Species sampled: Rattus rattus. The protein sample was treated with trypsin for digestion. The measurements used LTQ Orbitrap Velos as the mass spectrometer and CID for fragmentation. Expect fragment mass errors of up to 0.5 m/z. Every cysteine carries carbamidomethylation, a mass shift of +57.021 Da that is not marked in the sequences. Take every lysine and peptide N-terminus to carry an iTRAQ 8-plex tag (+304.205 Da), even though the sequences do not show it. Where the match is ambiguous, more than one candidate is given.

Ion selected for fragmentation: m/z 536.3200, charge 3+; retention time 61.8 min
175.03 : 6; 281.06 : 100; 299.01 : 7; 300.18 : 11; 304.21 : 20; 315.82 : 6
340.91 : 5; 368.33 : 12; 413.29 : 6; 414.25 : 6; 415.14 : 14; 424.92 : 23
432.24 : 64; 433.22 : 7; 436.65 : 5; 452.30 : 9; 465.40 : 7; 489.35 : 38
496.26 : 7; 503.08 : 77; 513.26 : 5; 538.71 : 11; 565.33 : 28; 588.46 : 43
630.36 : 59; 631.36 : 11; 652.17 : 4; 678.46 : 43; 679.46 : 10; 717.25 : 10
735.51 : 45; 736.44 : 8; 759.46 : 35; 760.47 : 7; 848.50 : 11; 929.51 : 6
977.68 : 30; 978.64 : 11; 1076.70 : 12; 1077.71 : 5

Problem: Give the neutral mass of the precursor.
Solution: 1605.938 Da. Working: subtract the proton mass 1.00728 from the m/z, then multiply by 3.

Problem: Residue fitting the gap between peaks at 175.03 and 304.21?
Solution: A difference of 129.18 is observed; it matches glutamate (E), residue mass 129.04.

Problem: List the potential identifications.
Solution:
1) FLIGLEVVQER - 0.99

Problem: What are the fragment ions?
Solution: 175.03 = y(1), 304.21 = y(2), 315.82 = y(5)^2+, 368.33 = b(4)^2+, 415.14 = y(3)-NH3, 424.92 = b(5)^2+, 432.24 = y(3), 433.22 = y(3) isotope, 436.65 = y(7)^2+, 452.30 = b(1), 465.40 = y(8)^2+, 489.35 = b(6)^2+, 538.71 = b(7)^2+, 565.33 = b(2), 588.46 = b(8)^2+, 630.36 = y(5), 631.36 = y(5) isotope, 678.46 = b(3), 679.46 = b(3) isotope, 717.25 = b(10)^2+, 735.51 = b(4), 736.44 = b(4) isotope, 759.46 = y(6), 760.47 = y(6) isotope, 848.50 = b(5), 929.51 = y(8), 977.68 = b(6), 978.64 = b(6) isotope, 1076.70 = b(7), 1077.71 = b(7) isotope

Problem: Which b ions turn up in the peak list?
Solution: b1, b2, b3, b4, b5, b6, b7, b8 and b10.

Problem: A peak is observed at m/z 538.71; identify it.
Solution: It is b(7)^2+ at m/z 538.71: the first 7 residues (FLIGLEV), charge 2+.

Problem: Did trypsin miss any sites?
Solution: None.